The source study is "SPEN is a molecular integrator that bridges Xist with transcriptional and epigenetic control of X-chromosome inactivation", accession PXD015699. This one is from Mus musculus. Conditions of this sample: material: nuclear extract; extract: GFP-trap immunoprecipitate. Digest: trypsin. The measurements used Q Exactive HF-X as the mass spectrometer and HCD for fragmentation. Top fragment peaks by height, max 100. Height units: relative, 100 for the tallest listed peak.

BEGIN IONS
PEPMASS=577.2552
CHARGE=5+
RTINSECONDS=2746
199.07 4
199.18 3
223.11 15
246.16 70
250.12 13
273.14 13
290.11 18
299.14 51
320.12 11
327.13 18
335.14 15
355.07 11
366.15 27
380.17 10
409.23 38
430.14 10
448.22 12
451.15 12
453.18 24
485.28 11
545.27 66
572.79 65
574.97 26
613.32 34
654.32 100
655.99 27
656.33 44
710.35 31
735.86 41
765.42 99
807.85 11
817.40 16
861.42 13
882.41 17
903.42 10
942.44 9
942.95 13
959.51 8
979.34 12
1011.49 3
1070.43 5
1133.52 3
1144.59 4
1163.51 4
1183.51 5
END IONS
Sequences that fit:
- VCYYYDGDVGNYYYGQGHPMKPHR: very likely
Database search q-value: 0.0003; Protein's organism: Mus musculus; Measured neutral mass: 2881.240 Da
Fragment annotation: int YY-28 = 299.14; int YY = 327.13; int GNY = 335.14; b3 = 366.15; int GQGH = 380.17; y3 = 409.23; int CYY = 430.14; int YDGD = 451.15; y10^2 = 572.79; y11^2 = 654.32; y12^2 = 735.86; y6 = 765.42; y13^2 = 817.40; y8 = 959.51; b8 = 979.34; y10 = 1144.59